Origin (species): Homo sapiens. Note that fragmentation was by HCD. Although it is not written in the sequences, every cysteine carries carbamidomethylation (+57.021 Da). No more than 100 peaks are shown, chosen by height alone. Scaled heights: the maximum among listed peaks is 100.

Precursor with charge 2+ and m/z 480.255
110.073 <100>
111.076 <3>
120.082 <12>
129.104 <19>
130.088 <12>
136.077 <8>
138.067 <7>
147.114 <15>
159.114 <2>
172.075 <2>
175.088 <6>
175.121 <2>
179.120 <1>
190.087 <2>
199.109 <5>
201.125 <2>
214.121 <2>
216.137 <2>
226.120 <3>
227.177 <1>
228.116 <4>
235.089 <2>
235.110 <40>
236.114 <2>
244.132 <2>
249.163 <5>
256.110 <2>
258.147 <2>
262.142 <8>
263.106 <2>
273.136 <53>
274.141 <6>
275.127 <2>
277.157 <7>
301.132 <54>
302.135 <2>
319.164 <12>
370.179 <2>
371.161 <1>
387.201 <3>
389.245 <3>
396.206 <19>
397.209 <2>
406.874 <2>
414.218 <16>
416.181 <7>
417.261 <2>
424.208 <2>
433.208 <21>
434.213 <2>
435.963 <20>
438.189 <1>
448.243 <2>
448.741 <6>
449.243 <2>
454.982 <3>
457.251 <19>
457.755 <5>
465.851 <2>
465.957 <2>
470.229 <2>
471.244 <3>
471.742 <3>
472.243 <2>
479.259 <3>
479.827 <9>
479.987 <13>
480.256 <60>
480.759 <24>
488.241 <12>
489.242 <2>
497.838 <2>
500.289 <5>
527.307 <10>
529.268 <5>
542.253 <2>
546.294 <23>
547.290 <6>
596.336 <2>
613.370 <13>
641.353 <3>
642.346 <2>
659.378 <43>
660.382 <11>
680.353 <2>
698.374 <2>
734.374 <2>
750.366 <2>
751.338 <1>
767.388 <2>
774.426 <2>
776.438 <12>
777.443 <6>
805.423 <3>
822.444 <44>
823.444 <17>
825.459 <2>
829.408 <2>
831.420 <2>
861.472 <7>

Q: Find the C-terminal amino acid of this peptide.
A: K (lysine).

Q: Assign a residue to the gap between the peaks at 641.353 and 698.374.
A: Peak-to-peak difference 57.021; matches glycine (G), residue mass 57.021.

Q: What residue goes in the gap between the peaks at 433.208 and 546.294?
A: The gap is 113.086, which matches leucine or isoleucine (L/I), residue mass 113.084.

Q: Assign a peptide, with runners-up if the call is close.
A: HYILNGN[+0.9840]K (prob. 0.99)

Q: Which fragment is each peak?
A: 110.073: Imm-H; 480.256: precursor²⁺; 301.132: b2; 273.136: a2; 822.444: y7; 659.378: y6; 480.759: precursor²⁺+i; 546.294: y5; 433.208: y4; 129.104: y1-H2O; 396.206: b3-H2O; 823.444: y7+i; 414.218: b3; 147.114: y1; 130.088: y1-NH3; 319.164: y3; 660.382: y6+i; 527.307: b4; 136.077: Imm-Y; 262.142: y2; 416.181: y4-NH3; 277.157: internal YI; 274.141: a2+i; 529.268: y5-NH3; 249.163: internal YI-CO; 805.423: y7-NH3; 641.353: b5; 111.076: Imm-H+i; 471.742: precursor-NH3²⁺; 302.135: b2+i; 472.243: precursor-NH3²⁺+i; 172.075: internal NG; 642.346: y6-NH3; 244.132: y2-H2O; 434.213: y4+i; 698.374: b6; 397.209: b3-H2O+i; 680.353: b6-H2O; 227.177: internal IL

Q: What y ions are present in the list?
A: y1, y2, y3, y4, y5, y6 and y7.

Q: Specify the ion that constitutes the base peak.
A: m/z 110.073 is labelled Imm-H, which refers to the immonium ion of histidine.

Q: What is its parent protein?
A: Isovaleryl-CoA dehydrogenase, mitochondrial (IVD, P26440), residues 189 to 196.

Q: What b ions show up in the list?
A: b2, b3, b4, b5 and b6.